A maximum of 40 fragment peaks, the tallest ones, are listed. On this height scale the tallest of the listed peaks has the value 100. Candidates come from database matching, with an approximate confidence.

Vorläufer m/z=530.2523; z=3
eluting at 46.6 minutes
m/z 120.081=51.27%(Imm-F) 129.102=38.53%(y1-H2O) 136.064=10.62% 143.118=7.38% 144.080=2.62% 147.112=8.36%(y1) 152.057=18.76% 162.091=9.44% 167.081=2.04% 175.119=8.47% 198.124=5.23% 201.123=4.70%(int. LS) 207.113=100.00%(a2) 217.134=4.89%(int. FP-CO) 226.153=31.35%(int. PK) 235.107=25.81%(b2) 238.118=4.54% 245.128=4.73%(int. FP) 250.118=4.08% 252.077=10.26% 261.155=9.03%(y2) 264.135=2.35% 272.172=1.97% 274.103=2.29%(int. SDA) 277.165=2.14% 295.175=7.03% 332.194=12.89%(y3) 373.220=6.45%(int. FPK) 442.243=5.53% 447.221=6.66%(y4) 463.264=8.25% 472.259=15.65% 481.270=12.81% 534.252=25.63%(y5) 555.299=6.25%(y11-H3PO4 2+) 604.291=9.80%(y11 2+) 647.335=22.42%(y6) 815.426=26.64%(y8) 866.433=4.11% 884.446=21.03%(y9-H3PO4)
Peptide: SFFPKS[+79.9663]PALSDANK
Est. probability: 0.99
Chemical formula: C69H106N17O24P
Theoretical neutral mass: 1587.7334 Da
Error: +1.0 ppm
Explained intensity: 75%
Cleavages seen: 9 of 13
Source protein: DNA mismatch repair protein Msh6 (MSH6, P52701)
Measured neutral mass: 1587.735 Da
Residues the ladder does not order: S1-F2, P4-S6, P7-A8

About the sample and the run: Sampled organism(s): Homo sapiens. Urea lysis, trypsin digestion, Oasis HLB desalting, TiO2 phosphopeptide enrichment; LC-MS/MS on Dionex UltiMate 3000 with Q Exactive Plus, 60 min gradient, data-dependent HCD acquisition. Experimental condition: material: cancer cell line. Protease: trypsin. Data acquired on Q Exactive Plus.